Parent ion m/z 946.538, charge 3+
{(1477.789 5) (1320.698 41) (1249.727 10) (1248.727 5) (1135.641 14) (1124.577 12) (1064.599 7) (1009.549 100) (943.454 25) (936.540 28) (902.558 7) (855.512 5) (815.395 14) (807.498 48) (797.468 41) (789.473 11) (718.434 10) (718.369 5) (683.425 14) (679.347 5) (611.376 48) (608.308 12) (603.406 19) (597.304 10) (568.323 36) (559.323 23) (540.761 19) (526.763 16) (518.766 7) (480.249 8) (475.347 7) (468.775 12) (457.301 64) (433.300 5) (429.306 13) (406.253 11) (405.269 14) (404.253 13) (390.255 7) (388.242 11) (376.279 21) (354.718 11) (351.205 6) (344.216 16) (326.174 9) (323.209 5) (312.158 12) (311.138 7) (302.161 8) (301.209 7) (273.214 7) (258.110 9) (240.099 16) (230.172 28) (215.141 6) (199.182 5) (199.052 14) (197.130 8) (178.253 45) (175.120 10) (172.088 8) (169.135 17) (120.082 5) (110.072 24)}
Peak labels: 169.135 -> internal PV-CO, 175.120 -> y1, 197.130 -> internal PV, 230.172 -> intact tag, 240.099 -> internal EQ-H2O, 258.110 -> internal EQ, 312.158 -> internal PVD, 326.174 -> internal PVE, 344.216 -> b1, 351.205 -> internal PGPV, 429.306 -> a2, 457.301 -> b2, 480.249 -> internal PGPVE, 608.308 -> internal PGPVEQ, 611.376 -> b4, 683.425 -> y6, 797.468 -> y7, 807.498 -> b6, 936.540 -> b7, 1009.549 -> y9, 1064.599 -> b8, 1124.577 -> y10, 1135.641 -> b9, 1248.727 -> b10, 1320.698 -> y12
What it could be:
* (tmt)-NIPGPVEQALIGVPVDPDNPVNVVR, secure
Formula: C124[13C]4H210N33[15N]O38; Calculated monoisotopic mass: 2836.5650 Da; Share of listed intensity explained: 55%; Bonds covered: 14 of 24; From protein: Nickel-dependent hydrogenase large subunit (Dhaf_3270, B8G2D8); Organism: Desulfitobacterium hafniense; Measured neutral mass: 2836.592 Da

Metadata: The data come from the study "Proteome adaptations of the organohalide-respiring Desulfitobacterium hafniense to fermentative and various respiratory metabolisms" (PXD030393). The material is from Desulfitobacterium hafniense DCB-2. Conditions of this sample: strain: DCB-2; material: cells; extract: OFF-Gel peptide fraction; fraction: 01. The sample was digested using trypsin. MS2 spectra: HCD, acquired on Orbitrap Fusion Lumos.